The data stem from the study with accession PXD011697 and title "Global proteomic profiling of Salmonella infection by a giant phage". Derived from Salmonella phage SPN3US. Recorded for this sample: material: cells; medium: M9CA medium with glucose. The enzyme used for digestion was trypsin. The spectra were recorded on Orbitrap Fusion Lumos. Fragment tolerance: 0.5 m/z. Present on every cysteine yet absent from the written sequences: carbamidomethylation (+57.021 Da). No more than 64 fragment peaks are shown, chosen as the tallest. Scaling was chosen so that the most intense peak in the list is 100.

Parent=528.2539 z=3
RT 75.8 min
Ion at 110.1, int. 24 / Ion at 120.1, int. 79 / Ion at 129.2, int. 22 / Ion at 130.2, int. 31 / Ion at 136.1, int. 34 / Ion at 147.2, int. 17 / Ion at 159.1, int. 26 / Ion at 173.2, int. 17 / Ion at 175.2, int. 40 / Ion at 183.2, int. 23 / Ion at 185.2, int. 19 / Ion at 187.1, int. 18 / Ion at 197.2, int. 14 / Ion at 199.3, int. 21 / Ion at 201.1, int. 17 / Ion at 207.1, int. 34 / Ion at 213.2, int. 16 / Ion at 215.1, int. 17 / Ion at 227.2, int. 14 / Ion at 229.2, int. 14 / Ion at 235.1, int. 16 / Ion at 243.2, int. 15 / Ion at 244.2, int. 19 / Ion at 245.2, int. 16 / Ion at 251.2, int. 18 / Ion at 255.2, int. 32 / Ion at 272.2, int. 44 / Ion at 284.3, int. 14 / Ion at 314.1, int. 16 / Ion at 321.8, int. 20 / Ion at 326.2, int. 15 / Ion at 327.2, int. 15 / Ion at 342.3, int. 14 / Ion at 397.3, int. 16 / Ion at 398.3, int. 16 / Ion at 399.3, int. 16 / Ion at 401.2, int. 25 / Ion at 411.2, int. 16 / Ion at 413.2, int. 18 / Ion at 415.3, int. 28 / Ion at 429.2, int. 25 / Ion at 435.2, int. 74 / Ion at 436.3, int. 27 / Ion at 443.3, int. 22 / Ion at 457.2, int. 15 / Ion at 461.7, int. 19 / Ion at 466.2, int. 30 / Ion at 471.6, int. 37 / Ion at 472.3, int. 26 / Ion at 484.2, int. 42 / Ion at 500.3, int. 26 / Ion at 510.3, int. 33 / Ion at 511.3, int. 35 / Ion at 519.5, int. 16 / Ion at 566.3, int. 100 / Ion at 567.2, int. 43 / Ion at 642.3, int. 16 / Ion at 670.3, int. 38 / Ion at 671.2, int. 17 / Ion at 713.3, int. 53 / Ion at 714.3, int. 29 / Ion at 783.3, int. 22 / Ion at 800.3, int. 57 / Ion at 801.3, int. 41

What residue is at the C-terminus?
Arginine, R.

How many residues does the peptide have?
13 residues in total.

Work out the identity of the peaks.
175.2 -> y(1)+, 272.2 -> y(2)+, 435.2 -> y(3)+, 566.3 -> y(4)+, 713.3 -> y(5)+, 800.3 -> y(6)+, 457.2 -> y(7)++, 326.2 -> b(3)+, 413.2 -> b(4)+, 207.1 -> b(4)++, 484.2 -> b(5)+, 670.3 -> b(6)+, 783.3 -> b(7)+, 466.2 -> b(5)-H2O+, 500.3 -> b(9)-H2O++, 110.1 -> immonium H, 120.1 -> immonium F, 136.1 -> immonium Y, 159.1 -> immonium W, 436.3 -> y(3)+ M+1, 567.2 -> y(4)+ M+1, 671.2 -> b(6)+ M+1, 714.3 -> y(5)+ M+1

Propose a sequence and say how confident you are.
STHSAWLSFMYPR (99%)